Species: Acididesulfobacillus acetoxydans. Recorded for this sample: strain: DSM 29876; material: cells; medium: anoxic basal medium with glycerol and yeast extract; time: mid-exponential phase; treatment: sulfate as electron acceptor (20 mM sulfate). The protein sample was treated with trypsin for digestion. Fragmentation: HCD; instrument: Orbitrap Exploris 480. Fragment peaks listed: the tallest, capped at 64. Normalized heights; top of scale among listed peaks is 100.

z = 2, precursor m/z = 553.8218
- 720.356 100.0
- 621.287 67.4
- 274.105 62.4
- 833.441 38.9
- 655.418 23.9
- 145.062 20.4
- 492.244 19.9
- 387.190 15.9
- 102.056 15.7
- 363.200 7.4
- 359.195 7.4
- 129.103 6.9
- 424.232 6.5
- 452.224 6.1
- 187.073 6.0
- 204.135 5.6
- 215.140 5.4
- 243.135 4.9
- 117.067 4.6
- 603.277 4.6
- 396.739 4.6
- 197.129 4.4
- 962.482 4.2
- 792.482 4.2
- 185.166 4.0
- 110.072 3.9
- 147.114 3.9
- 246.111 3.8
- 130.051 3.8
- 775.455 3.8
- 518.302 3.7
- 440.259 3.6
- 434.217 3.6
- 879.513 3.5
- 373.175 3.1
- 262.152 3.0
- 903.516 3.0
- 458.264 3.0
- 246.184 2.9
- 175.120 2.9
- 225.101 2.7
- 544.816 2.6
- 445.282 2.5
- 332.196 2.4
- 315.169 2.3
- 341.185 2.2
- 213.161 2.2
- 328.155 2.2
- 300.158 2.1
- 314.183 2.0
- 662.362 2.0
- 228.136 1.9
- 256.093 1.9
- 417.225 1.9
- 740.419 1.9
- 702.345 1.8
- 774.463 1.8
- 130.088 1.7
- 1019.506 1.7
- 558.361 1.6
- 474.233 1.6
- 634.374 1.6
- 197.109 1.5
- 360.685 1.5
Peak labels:
y1 +K	147.114
y2 +G	204.135
y3 +Q	332.196
y4 +L	445.282
y5 +L	558.361
y6 +P	655.418
y7 +H	792.482
y7++	396.739
y8 +S	879.513
y8++	440.259
y10++ +GV	518.302
b3 +AGV	228.136
b4 +S	315.169
b5 +H	452.224
b7 +PL	662.362
b8 +L	775.455
b9 +Q	903.516
y1-H2O	129.103
y1-NH3	130.088
y3-H2O	314.183
b5-H2O	434.217
a5	424.232
a7	634.374
prec-H2O++	544.816
imm H	110.072
Best hit: AGVSHPLLQGK
Conf.: 99%
Mods: none; Molecular formula: C49H83N15O14; Error: +4.2 ppm; Bonds covered: 9 of 10; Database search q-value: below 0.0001; Protein match: Ornithine carbamoyltransferase (DEACI_0504, A0A8S0WEM8); Protein positions: 43-53; Measured neutral mass: 1105.629 Da; Residues whose order the peaks leave open: G2-V3
Probable co-eluting peptide: SGEIVEETSR (2+, m/z 553.77): b2 145.062, y1 175.120, y2 262.152, b3 274.105, y3 363.200, b4 387.190, y4 492.244, y5 621.287, y6 720.356, y7 833.441, y8 962.482, y9 1019.506